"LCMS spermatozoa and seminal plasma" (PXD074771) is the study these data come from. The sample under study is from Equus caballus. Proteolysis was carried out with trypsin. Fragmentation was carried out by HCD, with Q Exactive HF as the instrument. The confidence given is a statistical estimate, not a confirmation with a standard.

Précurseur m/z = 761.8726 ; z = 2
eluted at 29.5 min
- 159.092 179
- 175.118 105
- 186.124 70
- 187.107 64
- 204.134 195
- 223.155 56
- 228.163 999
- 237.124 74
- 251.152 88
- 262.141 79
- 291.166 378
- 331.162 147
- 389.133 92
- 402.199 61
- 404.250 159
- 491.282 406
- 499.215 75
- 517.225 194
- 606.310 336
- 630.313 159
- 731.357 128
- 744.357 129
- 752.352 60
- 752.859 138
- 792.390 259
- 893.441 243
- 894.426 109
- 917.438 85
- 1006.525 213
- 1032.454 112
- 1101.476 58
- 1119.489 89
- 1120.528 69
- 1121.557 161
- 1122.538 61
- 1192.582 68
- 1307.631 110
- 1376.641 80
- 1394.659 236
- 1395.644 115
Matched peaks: y5 = 491.282, y3 = 291.166, y6 = 606.310, y7 = 792.390, y8 = 893.441, y13 = 1394.659, y9 = 1006.525, y2 = 204.134, b5 = 517.225, W immonium = 159.092, y10 = 1121.557, b6 = 630.313, y4 = 404.250, b3 = 331.162, precursor-18^2 = 752.859, b7 = 731.357, b9 = 1032.454, y12 = 1307.631, int. SDAD = 389.133, b10 = 1119.489, b8 = 917.438, b13 = 1376.641, b5-18 = 499.215, y2-18 = 186.124, y11 = 1192.582, y2-17 = 187.107, b4 = 402.199, b10-18 = 1101.476
Candidate peptides:
1. KSDADLTWN[+0.9840]SLSGK, probability 99%
PTMs: deamidation on N9; Formula: C65H103N17O25; Error: -0.3 ppm; Cleavages seen: 13 of 13; Species: Equus caballus; Order taken from the database: none